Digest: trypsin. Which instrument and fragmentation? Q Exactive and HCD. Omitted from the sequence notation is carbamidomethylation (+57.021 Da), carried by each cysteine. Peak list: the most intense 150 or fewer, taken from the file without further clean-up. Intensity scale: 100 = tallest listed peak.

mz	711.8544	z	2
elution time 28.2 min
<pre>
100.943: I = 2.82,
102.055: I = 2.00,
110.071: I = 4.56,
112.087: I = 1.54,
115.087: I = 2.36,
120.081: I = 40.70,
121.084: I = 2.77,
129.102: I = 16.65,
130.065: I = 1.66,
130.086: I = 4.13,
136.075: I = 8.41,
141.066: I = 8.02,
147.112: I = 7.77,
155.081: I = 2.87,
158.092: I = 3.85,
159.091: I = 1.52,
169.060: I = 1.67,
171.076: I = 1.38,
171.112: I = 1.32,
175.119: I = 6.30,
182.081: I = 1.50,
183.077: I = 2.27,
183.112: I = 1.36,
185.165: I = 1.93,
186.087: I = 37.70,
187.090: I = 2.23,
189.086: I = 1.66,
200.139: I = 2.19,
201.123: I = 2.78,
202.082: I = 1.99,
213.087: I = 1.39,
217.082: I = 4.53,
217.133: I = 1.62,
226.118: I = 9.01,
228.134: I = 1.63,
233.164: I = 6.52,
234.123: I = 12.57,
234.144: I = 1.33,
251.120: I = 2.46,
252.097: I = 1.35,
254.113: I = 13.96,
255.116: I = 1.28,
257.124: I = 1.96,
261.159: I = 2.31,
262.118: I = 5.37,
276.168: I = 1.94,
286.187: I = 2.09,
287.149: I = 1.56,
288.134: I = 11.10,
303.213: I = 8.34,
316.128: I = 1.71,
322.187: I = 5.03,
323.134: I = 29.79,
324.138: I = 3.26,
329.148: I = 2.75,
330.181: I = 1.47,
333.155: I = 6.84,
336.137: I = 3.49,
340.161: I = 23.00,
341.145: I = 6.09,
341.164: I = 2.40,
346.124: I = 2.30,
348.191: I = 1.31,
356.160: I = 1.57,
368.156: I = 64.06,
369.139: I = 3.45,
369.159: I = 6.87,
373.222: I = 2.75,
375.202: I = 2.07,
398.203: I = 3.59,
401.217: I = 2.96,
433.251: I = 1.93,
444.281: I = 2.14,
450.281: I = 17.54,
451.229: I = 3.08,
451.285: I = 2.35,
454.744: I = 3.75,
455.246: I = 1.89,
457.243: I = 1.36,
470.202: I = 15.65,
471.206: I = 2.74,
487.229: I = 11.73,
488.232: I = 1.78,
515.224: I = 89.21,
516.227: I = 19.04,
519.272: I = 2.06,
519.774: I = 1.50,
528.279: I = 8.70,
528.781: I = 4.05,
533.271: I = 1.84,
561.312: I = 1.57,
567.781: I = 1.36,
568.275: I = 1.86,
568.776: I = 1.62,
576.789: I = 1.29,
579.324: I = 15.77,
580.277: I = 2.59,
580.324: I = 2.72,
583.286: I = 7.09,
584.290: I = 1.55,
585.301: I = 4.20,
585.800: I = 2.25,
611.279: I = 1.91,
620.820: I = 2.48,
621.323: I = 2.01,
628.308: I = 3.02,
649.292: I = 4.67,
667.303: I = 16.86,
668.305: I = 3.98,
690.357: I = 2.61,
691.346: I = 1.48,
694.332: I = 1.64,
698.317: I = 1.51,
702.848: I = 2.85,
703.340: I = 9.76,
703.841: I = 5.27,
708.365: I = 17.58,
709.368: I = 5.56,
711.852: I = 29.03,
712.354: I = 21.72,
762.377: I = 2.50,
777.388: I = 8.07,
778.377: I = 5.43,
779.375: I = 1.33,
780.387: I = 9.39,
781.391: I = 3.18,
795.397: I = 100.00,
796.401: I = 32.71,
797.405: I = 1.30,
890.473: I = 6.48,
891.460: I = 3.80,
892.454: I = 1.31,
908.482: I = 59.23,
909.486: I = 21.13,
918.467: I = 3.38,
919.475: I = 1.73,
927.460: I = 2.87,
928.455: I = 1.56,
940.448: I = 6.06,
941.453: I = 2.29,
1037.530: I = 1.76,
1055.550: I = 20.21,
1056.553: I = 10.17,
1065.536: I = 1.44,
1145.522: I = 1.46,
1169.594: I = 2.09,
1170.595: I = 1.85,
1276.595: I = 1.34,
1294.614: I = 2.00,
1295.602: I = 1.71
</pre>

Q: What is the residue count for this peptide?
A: Residues: 12.

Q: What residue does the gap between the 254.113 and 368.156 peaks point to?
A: The two peaks differ by 114.043; this matches asparagine (N), residue mass 114.043.

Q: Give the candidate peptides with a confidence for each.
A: [-17.0265]-QAANFLSEEFRK 99%

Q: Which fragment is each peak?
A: 102.055 imm E, 112.087 imm R-NH3, 120.081 imm F, 121.084 imm F iso1, 129.102 y1-H2O+, 130.086 y1-NH3+, 147.112 y1+, 155.081 a2+, 158.092 int AN-CO, 183.077 b2+, 183.112 int LS-H2O, 186.087 int AN, 187.090 int AN iso1, 189.086 int SE-CO, 201.123 int LS, 217.082 int SE, 226.118 a3+, 233.164 int FL-CO, 234.123 int NF-CO, 254.113 b3+, 255.116 b3+ iso1, 257.124 int AAN, 261.159 int FL, 262.118 int NF, 286.187 y2-NH3+, 303.213 y2+, 330.181 int FLS-H2O, 333.155 int ANF, 340.161 a4+, 341.164 a4+ iso1, 346.124 int SEE, 348.191 int FLS, 368.156 b4+, 369.159 b4+ iso1, 375.202 int NFL, 398.203 y6++, 433.251 y3-NH3+, 450.281 y3+, 451.285 y3+ iso1, 454.744 y7++, 455.246 y7++ iso1, 487.229 a5+, 488.232 a5+ iso1, 515.224 b5+, 516.227 b5+ iso1, 519.272 y8-H2O++, 519.774 y8-H2O++ iso1, 528.279 y8++, 528.781 y8++ iso1, 561.312 y4-H2O+, 576.789 y9-NH3++, 579.324 y4+, 580.324 y4+ iso1, 585.301 y9++, 585.800 y9++ iso1, 611.279 b6-NH3+, 620.820 y10++, 621.323 y10++ iso1, 628.308 b6+, 690.357 y5-H2O+, 691.346 y5-NH3+, 698.317 b7-NH3+, 702.848 parent-H2O++, 703.340 parent-NH3++, 703.841 parent-NH3++ iso1, 708.365 y5+, 709.368 y5+ iso1, 711.852 parent++, 712.354 parent++ iso1, 777.388 y6-H2O+, 778.377 y6-NH3+, 779.375 y6-NH3+ iso1, 795.397 y6+, 796.401 y6+ iso1, 797.405 y6+ iso2, 890.473 y7-H2O+, 891.460 y7-NH3+, 908.482 y7+, 909.486 y7+ iso1, 1037.530 y8-H2O+, 1055.550 y8+, 1056.553 y8+ iso1, 1169.594 y9+, 1170.595 y9+ iso1, 1276.595 b11+

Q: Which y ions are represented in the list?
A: y1, y2, y3, y4, y5, y6, y7, y8, y9 and y10.

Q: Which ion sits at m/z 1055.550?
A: Assignment for m/z 1055.550: y8+, i.e. the last 8 residues (FLSEEFRK), charge 1+.

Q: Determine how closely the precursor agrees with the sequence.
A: Calc. m/z 711.8542, error +0.2 ppm.

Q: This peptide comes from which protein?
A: DNA-directed RNA polymerase subunit alpha (COPRO5265_0985, B5Y960, Coprothermobacter proteolyticus), residues 217 to 228.